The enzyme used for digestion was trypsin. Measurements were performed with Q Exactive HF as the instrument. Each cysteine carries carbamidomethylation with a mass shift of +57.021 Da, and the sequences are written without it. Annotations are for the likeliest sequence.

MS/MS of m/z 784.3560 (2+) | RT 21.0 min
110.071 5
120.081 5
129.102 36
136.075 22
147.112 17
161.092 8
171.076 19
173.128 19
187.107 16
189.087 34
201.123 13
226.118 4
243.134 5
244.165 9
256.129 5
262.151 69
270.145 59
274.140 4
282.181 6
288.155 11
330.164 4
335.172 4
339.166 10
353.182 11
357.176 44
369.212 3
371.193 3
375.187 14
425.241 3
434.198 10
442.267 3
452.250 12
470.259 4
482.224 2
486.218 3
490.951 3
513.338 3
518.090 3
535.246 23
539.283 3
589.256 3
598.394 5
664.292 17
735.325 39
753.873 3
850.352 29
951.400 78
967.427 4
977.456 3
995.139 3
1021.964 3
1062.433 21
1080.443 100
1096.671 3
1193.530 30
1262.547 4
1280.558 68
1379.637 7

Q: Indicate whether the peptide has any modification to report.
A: None.

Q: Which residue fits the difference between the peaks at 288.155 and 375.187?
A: The residue matching the gap of 87.032 is serine (S), residue mass 87.032.

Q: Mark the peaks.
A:
  161.09 a2
  171.08 b2-H2O
  173.13 int SI-CO
  187.11 int SV
  189.09 b2
  201.12 int SI
  243.13 int IE
  256.13 int SVS-H2O
  262.15 y2
  270.15 b3-H2O
  274.14 int SVS
  288.16 b3
  330.16 int SIE
  357.18 b4-H2O
  375.19 b4
  434.20 y4
  470.26 b5-H2O
  535.25 y5
  664.29 y6
  735.33 y7
  850.35 y8
  951.40 y9
  1062.43 y10-H2O
  1080.44 y10
  1193.53 y11
  1262.55 y12-H2O
  1280.56 y12
  1379.64 y13

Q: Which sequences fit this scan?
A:
1. TSVSIETDAETGDSR: almost certain, 99%

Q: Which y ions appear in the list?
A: y2, y4, y5, y6, y7, y8, y9, y10, y11, y12 and y13.

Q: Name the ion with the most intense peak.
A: At m/z 1080.443 the ion is y10, which denotes the last 10 residues (ETDAETGDSR), charge 1+.

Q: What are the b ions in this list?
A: b2, b3 and b4.

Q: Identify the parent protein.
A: Short palate, lung and nasal epithelium carcinoma-associated protein 2A (SPLUNC2A, P79124), residues 146 to 160 (other genes whose proteins hold it: 2).